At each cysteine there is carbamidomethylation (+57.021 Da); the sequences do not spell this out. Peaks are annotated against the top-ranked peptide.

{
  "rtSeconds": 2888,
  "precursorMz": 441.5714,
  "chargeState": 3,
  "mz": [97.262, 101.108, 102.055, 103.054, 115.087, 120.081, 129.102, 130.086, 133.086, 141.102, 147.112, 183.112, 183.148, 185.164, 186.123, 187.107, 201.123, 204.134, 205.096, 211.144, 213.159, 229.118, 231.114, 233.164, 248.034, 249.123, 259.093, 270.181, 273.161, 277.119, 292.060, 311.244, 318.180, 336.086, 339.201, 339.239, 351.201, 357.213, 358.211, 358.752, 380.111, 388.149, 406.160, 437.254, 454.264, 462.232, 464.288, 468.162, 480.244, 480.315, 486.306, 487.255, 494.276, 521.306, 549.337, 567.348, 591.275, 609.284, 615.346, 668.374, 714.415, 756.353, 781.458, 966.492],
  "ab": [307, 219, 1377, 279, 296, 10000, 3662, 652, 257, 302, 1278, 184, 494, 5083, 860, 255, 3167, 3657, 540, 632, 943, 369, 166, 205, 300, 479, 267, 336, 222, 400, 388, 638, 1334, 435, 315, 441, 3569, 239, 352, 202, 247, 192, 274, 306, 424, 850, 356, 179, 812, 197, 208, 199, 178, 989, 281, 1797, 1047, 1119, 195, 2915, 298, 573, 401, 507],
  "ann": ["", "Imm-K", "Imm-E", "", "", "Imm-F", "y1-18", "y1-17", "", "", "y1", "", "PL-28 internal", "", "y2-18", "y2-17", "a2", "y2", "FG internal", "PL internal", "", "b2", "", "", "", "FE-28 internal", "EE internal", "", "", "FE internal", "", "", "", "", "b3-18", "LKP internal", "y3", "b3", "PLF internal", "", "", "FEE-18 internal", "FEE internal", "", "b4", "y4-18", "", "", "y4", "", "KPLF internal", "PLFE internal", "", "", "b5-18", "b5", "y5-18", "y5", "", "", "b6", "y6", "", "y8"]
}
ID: DLKPLFEEFGK
Confidence: high
Competing matches: nothing close
Mods: none; Formula: C63H95N13O18; Monoisotopic mass: 1321.6918 Da; Mass error: +0.4 ppm; Intensity explained: 70%; Bonds covered: 9 of 10; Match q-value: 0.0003; Taxon: Homo sapiens; Precursor neutral mass: 1321.692 Da; Order not fixed by the main ion series: D1-L2

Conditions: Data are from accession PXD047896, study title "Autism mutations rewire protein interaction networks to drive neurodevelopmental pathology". Biological source: Homo sapiens. Experimental condition: method: Orbitrap Fusion Lumos, label-free. The enzyme used for digestion was trypsin. Spectra were acquired by HCD fragmentation.